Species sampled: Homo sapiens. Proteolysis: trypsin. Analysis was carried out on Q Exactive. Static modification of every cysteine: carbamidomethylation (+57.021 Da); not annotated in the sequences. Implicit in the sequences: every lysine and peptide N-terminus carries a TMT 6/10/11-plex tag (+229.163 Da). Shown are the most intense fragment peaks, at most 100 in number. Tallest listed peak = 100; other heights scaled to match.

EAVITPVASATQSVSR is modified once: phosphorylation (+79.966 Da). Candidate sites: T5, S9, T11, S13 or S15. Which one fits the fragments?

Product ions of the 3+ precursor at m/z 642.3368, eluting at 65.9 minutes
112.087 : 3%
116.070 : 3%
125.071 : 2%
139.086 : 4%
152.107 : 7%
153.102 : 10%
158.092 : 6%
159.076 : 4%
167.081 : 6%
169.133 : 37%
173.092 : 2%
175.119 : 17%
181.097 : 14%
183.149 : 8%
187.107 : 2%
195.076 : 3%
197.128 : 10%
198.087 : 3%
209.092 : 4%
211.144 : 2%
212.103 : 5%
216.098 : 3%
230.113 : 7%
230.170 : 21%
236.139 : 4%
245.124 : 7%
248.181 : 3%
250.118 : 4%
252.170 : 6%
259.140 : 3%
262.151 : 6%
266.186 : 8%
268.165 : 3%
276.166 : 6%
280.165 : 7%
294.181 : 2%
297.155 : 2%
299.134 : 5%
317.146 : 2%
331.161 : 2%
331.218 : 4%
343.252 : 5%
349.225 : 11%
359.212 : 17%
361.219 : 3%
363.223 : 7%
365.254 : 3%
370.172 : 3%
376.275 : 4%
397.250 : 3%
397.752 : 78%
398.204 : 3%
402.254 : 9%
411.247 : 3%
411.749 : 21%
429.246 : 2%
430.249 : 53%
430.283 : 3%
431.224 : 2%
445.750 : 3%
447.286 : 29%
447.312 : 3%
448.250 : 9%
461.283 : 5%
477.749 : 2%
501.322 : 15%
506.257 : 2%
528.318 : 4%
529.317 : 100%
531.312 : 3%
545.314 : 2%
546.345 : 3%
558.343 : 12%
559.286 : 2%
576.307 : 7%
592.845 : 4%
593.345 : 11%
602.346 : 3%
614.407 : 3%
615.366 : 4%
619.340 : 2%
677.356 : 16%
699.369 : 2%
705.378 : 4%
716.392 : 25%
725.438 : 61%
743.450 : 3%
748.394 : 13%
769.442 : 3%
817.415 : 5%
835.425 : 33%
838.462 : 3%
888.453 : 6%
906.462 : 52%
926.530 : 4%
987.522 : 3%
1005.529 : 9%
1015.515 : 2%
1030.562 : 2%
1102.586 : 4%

The assignment to T5 agrees with y8 at 835.425, y9 at 906.462 and y10 at 1005.529, while the assignment to S9 does not. The modification must be on T5, not on T11, to fit y6 at 677.356, y8 at 835.425 and y9 at 906.462. Agreement with y6 at 677.356, y8 at 835.425 and y9 at 906.462 is found for T5 but not for S13. EAVIT[Phospho]PVASATQSVSR, modified at T5.

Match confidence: very strong
Fragment assignments:
ion	m/z
b3	529.317
b5-H3PO4	725.438
b2	430.249
y9	906.462
internal PV-CO	169.133
y8	835.425
intact tag	230.170
b1	359.212
y1	175.119
y6	677.356
a3	501.322
y7	748.394
internal PV	197.128
y10	1005.529
y4	448.250
a2	402.254
internal TQ	230.113
y5	576.307
y2-NH3	245.124
y9-H2O	888.453
y2	262.151
y1-NH3	158.092
y8-H2O	817.415
internal TQ-H2O	212.103
internal TQS-H2O	299.134
a1	331.218
y11	1102.586
internal AS	159.076
y3	361.219
internal PVA	268.165
internal QS-H2O	198.087
immonium R-NH3	112.087
internal QS	216.098
y10-H2O	987.522
internal TQS	317.146
internal ASAT	331.161
internal AT	173.092
internal SV	187.107
y5-NH3	559.286
y4-NH3	431.224